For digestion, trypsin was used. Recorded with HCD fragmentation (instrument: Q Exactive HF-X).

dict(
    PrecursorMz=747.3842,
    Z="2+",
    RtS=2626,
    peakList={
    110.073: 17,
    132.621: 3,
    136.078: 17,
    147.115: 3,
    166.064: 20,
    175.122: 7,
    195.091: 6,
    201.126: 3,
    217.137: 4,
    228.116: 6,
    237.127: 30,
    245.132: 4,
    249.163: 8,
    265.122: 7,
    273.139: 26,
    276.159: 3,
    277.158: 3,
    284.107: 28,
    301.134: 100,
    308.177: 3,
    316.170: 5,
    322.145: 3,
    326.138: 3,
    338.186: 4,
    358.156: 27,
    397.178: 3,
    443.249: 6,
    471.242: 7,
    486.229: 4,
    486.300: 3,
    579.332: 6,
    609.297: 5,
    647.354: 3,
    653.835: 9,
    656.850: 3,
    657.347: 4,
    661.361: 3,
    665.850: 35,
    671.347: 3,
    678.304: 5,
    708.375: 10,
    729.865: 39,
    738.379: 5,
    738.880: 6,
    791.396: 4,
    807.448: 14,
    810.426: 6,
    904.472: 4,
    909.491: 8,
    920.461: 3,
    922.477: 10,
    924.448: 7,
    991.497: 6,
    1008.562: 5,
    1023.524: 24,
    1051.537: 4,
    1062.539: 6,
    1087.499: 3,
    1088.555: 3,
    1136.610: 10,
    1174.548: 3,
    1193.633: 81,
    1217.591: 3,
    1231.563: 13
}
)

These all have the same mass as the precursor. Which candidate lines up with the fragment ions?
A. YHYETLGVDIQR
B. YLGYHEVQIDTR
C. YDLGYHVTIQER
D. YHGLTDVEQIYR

D: YHGLTDVEQIYR.

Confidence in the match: 99%
Peak assignments: 301.134 [b2+], 1193.633 [y10+], 665.850 [y11++], 358.156 [b3+], 273.139 [a2+], 1023.524 [y8+], 110.073 [imm H], 136.078 [imm Y], 807.448 [y6+], 922.477 [y7+], 1136.610 [y9+], 708.375 [y5+], 249.163 [int(IY-CO)], 471.242 [b4+], 175.122 [y1+], 738.880 [prec-H2O++ isotope], 579.332 [y4+], 195.091 [int(HG)], 443.249 [a4+], 738.379 [prec-H2O++], 338.186 [y2+], 657.347 [y11-H2O++ isotope], 904.472 [y7-H2O+], 277.158 [int(IY)], 308.177 [int(HGL)], 656.850 [y11-H2O++]
Probably co-isolated: TYGSYSEVFADEK (2+, m/z 748.34): 147.115 [y1+], 265.122 [b2+], 276.159 [y2+], 322.145 [b3+], 609.297 [y5+], 924.448 [y8+], 1174.548 [y10+], 1231.563 [y11+]